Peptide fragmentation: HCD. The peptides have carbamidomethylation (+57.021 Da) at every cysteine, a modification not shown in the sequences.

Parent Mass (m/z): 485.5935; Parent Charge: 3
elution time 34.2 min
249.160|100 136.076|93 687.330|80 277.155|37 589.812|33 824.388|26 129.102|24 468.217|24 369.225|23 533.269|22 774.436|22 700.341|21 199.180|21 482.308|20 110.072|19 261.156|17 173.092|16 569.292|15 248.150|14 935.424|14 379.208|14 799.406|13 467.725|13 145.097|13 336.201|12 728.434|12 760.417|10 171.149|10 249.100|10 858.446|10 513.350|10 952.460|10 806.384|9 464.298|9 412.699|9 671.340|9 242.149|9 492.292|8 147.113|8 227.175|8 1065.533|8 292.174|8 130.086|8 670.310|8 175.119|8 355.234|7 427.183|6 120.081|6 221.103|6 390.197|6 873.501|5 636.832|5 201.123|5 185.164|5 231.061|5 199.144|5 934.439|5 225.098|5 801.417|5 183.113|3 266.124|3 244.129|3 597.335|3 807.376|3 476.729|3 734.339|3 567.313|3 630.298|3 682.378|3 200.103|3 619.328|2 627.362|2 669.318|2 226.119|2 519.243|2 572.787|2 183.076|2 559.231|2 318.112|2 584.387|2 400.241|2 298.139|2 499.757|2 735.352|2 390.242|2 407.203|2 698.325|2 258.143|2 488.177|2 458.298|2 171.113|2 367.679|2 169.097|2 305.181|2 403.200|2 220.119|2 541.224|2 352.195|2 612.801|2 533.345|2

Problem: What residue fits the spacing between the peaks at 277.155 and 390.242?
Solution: Spacing 113.087 -> leucine or isoleucine (L/I), residue mass 113.084.

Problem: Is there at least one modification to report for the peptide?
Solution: No, nothing to report.

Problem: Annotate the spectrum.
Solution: 147.113 y1, 261.156 y2, 390.197 y3, 519.243 y4, 687.330 y6, 824.388 y7, 412.699 y7²⁺, 476.729 y8²⁺, 1065.533 y9, 533.269 y9²⁺, 589.812 y10²⁺, 671.340 y11²⁺, 277.155 b2, 390.242 b3, 129.102 y1-H2O, 130.086 y1-NH3, 244.129 y2-NH3, 669.318 y6-H2O, 670.310 y6-NH3, 806.384 y7-H2O, 934.439 y8-H2O, 935.424 y8-NH3, 467.725 y8-H2O²⁺, 468.217 y8-NH3²⁺, 249.160 a2, 169.097 internal-PA, 199.180 internal-II-CO, 227.175 internal-II, 242.149 internal-IQ, 266.124 internal-QH, 298.139 internal-PAE, 355.234 internal-IIQ, 379.208 internal-IQH, 427.183 internal-PAEE, 492.292 internal-IIQH, 541.224 internal-PAEEN, 110.072 immonium H, 136.076 immonium Y

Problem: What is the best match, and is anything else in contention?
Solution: LYIIQHPAEENK
Probability correct: 99%

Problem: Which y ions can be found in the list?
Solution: y1, y2, y3, y4, y6, y7, y8, y9, y10 and y11.